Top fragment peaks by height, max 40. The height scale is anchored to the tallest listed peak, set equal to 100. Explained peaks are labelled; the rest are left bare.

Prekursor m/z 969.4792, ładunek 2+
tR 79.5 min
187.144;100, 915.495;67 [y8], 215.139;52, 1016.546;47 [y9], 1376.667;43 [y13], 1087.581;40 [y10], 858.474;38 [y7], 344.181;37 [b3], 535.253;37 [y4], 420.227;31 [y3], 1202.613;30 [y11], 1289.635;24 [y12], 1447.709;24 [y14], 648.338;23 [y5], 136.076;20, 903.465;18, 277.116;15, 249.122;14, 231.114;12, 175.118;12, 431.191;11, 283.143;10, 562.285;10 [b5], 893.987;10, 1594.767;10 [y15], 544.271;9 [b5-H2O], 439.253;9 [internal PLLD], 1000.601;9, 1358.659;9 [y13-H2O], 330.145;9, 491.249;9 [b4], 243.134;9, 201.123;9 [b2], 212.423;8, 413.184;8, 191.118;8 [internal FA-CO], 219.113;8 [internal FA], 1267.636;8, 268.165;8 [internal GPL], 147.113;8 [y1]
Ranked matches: {"SIE[Methyl]FASSDATGPLLDC[Carbamidomethyl]LK": "moderate"}
Neutral mass: 1936.944 Da

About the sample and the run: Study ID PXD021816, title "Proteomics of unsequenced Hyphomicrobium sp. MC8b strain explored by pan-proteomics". This one is from Hyphomicrobium sp. MC8b. The sample: strain: MC8b; material: cells; medium: mineral minimal medium; time: exponential phase; genome: PRJEB40967. Digestion was done with trypsin. Acquired on Q Exactive HF.